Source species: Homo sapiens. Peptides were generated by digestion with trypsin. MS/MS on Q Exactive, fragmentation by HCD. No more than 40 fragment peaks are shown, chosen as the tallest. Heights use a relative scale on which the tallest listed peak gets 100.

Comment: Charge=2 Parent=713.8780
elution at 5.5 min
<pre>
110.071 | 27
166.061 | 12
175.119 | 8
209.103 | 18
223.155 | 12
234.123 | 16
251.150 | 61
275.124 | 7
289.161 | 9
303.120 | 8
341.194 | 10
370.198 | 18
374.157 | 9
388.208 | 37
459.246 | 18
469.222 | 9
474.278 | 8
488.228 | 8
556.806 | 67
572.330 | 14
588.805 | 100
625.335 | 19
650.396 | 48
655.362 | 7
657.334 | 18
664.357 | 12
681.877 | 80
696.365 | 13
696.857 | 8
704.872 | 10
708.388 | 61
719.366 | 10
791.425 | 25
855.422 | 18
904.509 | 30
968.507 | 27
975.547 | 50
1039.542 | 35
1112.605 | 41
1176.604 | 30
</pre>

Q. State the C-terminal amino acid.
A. R = arginine.

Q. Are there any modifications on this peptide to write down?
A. Yes. Modification entry: oxidation on M6.

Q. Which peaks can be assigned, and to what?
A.
y1 +R 175.12
y3 +GG 289.16
y5 +GK 474.28
y7 +PH 708.39
y8 +M[Oxidation] 855.42
y9 +L 968.51
y10 +A 1039.54
y11 +H 1176.60
y11++ 588.81
y12++ +H 657.33
b2 +LH 251.15
b3 +H 388.21
b4 +A 459.25
b5 +L 572.33
b6 +M[Oxidation] 719.37
y8-CH4SO 791.43
y9-CH4SO 904.51
y10-CH4SO 975.55
y11-CH4SO 1112.61
y11-CH4SO++ 556.81
y12-CH4SO++ 625.34
b3-H2O 370.20
b6-CH4SO 655.36
a2 223.16
precursor-CH4SO++ 681.88
precursor-H2O++ 704.87
int(HA) 209.10
int(HH) 275.12
int(HALM[Oxidation]) 469.22
immonium H 110.07

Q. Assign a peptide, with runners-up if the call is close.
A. LHHALM[Oxidation]PHGKGGR
Estimated probability: 0.99

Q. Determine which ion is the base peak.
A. Identity of m/z 588.805: y11++ - the last 11 residues (HALMPHGKGGR), charge 2+.

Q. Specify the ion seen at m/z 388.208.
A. The signal at m/z 388.208 is annotated b3: the first 3 residues (LHH), charge 1+.

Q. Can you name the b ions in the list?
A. b2, b3, b4, b5 and b6.